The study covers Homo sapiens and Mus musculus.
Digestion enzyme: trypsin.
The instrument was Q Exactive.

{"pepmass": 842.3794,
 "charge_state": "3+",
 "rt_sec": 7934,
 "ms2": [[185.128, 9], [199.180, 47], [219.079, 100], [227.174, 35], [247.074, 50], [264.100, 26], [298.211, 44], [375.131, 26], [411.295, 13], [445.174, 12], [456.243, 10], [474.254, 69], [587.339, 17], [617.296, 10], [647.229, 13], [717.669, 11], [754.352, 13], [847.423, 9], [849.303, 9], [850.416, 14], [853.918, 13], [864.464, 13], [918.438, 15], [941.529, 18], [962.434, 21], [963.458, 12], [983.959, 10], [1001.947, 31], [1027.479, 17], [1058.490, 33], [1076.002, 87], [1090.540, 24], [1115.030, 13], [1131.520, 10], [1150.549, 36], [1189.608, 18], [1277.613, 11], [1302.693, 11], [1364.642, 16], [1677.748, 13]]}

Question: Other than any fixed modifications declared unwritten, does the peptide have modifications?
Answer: No, there is none to report.

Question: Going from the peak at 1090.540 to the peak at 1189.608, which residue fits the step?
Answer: The residue mass of valine (V) is 99.068, which matches the gap of 99.068.

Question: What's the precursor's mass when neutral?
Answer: 2524.116 Da, from (m/z − 1.00728) × 3.

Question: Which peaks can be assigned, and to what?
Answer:
- y4+, 474.254
- y5+ +L, 587.339
- y7+ +ME, 847.423
- y9+ +KD, 1090.540
- y10+ +V, 1189.608
- y11+ +L, 1302.693
- y15++, 853.918
- y16++ +E, 918.438
- y17++ +M, 983.959
- y18++ +S, 1027.479
- y19++ +P, 1076.002
- y19+++, 717.669
- b2+ +DM, 247.074
- b3+ +Q, 375.131
- y4-H2O+, 456.243
- y20-NH3++, 1131.520
- a2+, 219.079
- int. AL, 185.128
- int. PSME, 445.174
- int. PSMESD, 647.229

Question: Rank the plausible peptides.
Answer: DMQPSMESDMALVKDMELPTEK
Chance of being right: 99%